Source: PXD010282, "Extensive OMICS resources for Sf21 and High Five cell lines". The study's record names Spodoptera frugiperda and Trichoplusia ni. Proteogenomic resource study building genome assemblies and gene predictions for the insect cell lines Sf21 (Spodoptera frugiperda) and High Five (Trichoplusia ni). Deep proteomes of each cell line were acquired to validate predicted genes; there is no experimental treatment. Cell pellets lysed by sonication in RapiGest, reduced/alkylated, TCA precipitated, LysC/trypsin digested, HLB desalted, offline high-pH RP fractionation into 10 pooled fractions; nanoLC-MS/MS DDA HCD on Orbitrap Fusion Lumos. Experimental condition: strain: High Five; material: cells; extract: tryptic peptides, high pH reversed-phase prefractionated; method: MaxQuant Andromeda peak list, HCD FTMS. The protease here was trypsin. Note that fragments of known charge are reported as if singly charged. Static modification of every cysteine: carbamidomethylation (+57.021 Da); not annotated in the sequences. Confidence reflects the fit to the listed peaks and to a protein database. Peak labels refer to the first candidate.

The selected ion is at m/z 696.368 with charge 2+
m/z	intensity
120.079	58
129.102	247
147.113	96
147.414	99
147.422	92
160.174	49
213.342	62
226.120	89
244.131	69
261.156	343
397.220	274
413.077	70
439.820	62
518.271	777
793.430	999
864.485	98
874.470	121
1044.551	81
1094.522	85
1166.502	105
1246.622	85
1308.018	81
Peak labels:
147.113  y1 +K
261.156  y2 +N
874.470  y8
518.271  b4
1044.551  b9
129.102  y1-H2O
244.131  y2-NH3
120.079  imm F
Leading candidate: FRVDPQTLSSNK (prob. 90%)
Chemical formula: C60H98N18O20
Calculated mass: 1390.7205 Da
Explained intensity: 44%
Bonds covered: 4 of 11
Observed mass: 1390.721 Da